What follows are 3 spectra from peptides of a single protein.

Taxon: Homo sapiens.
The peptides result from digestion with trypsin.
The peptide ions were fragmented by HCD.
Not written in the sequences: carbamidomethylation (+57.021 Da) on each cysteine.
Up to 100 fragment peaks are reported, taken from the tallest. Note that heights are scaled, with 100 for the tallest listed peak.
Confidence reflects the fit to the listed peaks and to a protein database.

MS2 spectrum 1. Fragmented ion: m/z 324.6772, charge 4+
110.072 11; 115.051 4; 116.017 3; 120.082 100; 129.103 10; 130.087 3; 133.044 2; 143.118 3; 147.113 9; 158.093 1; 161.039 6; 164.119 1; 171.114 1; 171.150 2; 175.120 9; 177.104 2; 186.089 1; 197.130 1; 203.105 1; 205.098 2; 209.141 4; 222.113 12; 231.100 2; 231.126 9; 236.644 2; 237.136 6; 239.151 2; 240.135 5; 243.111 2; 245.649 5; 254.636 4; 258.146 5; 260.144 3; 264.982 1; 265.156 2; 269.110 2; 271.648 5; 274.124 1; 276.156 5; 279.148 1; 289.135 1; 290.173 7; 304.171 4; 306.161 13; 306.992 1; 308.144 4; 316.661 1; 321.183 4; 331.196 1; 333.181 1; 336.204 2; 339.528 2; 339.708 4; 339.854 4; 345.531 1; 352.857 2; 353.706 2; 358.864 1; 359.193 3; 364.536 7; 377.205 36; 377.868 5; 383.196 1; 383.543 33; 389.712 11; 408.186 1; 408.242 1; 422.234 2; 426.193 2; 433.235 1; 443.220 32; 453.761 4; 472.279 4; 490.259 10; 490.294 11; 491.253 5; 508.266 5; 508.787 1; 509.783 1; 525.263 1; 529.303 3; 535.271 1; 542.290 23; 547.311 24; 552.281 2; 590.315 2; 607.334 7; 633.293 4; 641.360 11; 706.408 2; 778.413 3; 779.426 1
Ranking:
- FGGQKHVVHMR [99%]
Ions assigned:
immonium H: 110.072
GG internal: 115.051
immonium F: 120.082
y1-NH3+: 158.093
y1+: 175.120
a2+: 177.104
GQ internal: 186.089
b2+: 205.098
HV-CO internal: 209.141
y3++: 222.113
HV internal: 237.136
GGQ internal: 243.111
y6+++: 260.144
HM internal: 269.110
y4++: 271.648
y2-NH3+: 289.135
y2+: 306.161
y5++: 321.183
HVV internal: 336.204
y8+++: 345.531
y9+++: 364.536
y10+++: 383.543
y6++: 389.712
y3-NH3+: 426.193
y3+: 443.220
y7++: 453.761
y4-NH3+: 525.263
y4+: 542.290
b10-H2O++: 552.281
y5+: 641.360
y6+: 778.413

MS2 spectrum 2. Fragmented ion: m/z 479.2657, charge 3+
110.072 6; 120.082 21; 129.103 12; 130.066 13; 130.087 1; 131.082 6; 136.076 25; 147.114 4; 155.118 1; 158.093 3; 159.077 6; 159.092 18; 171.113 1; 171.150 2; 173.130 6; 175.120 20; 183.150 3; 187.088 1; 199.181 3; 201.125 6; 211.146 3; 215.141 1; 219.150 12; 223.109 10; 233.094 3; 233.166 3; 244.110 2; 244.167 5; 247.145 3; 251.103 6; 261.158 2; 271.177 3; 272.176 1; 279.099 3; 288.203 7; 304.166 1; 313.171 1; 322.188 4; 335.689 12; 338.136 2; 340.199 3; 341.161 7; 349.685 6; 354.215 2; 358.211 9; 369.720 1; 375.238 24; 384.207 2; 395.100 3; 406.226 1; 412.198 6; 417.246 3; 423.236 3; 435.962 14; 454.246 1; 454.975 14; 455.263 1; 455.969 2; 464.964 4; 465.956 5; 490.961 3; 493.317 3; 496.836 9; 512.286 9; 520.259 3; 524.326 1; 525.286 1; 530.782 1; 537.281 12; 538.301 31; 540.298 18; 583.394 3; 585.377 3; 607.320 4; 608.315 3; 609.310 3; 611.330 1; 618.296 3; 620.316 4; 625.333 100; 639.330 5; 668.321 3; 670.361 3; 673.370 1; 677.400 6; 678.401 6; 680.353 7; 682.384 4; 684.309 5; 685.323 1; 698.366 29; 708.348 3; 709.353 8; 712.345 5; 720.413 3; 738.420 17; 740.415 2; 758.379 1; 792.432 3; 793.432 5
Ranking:
- SAKAPGWLSYSLR [99%]
Ions assigned:
a2+: 131.082
immonium Y: 136.076
y1-NH3+: 158.093
b2+: 159.077
immonium W: 159.092
LS-CO internal: 173.130
y1+: 175.120
LS internal: 201.125
SY-CO internal: 223.109
SY-H2O internal: 233.094
GW internal: 244.110
SY internal: 251.103
y2-NH3+: 271.177
y2+: 288.203
y5-H2O++: 304.166
y5++: 313.171
SYS internal: 338.136
b4-H2O+: 340.199
PGW internal: 341.161
b7++: 349.685
KAPG internal: 354.215
b4+: 358.211
y3+: 375.238
b8++: 406.226
APGW internal: 412.198
PGWL internal: 454.246
b5+: 455.263
b6+: 512.286
y9-H2O++: 530.782
y4+: 538.301
y5-H2O+: 607.320
y5+: 625.333
b7-H2O+: 680.353
b7+: 698.366
y6-H2O+: 720.413
y6+: 738.420
b8-H2O+: 793.432

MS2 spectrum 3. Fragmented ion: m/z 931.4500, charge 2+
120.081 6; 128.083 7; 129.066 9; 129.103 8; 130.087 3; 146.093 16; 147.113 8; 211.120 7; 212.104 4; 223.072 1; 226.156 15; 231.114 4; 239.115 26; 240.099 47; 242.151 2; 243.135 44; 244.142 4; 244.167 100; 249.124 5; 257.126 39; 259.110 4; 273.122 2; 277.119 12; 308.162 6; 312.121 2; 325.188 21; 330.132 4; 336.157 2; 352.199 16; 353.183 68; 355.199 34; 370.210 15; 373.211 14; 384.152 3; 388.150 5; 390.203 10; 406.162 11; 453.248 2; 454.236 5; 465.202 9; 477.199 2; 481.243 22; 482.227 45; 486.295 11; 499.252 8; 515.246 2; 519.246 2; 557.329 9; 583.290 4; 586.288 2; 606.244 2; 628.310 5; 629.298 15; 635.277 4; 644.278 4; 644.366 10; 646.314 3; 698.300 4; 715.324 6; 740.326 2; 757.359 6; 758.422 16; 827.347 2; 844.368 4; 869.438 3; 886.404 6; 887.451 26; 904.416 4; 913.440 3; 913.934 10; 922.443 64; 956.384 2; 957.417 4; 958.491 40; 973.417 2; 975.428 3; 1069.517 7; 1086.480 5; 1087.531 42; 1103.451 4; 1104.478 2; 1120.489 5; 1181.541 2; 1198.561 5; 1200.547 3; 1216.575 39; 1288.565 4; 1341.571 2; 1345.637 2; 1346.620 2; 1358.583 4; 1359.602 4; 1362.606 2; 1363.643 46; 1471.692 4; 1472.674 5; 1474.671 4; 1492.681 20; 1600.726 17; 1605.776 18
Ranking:
- QQLEFEEAENSALEPK [99%]
Ions assigned:
immonium F: 120.081
y1-H2O+: 129.103
y1-NH3+: 130.087
y1+: 147.113
y2-H2O+: 226.156
b2-H2O+: 239.115
b2-NH3+: 240.099
QL internal: 242.151
LE internal: 243.135
y2+: 244.167
EF-CO internal: 249.124
b2+: 257.126
EF-H2O internal: 259.110
NSA internal: 273.122
EF internal: 277.119
EEA-H2O internal: 312.121
EEA internal: 330.132
b3-H2O+: 352.199
b3-NH3+: 353.183
y3-H2O+: 355.199
b3+: 370.210
y3+: 373.211
EFE-H2O internal: 388.150
LEF internal: 390.203
EFE internal: 406.162
FEEA internal: 477.199
b4-H2O+: 481.243
b4-NH3+: 482.227
y4+: 486.295
b4+: 499.252
LEFE internal: 519.246
y5+: 557.329
b5-H2O+: 628.310
b5-NH3+: 629.298
y6+: 644.366
b5+: 646.314
b6-H2O+: 757.359
y8-H2O+: 869.438
b7-H2O+: 886.404
y8+: 887.451
b7+: 904.416
precursor-H2O++: 922.443
y9+: 958.491
y10-H2O+: 1069.517
b9-H2O+: 1086.480
y10+: 1087.531
b9+: 1104.478
y11-H2O+: 1198.561
y11+: 1216.575
y12-H2O+: 1345.637
y12-NH3+: 1346.620
b12-H2O+: 1358.583
y12+: 1363.643
b13-H2O+: 1471.692
b13-NH3+: 1472.674
y13-H2O+: 1474.671
y13+: 1492.681
b14-H2O+: 1600.726
y14+: 1605.776

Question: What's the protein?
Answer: Disintegrin and metalloproteinase domain-containing protein 21 (ADAM21, Q9UKJ8).

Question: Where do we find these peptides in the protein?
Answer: SAKAPGWLSYSLR (54-66), FGGQKHVVHMR (67-77), QQLEFEEAENSALEPK (183-198).

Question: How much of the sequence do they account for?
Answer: The sequence coverage is 40 of 722 residues, equal to 6%.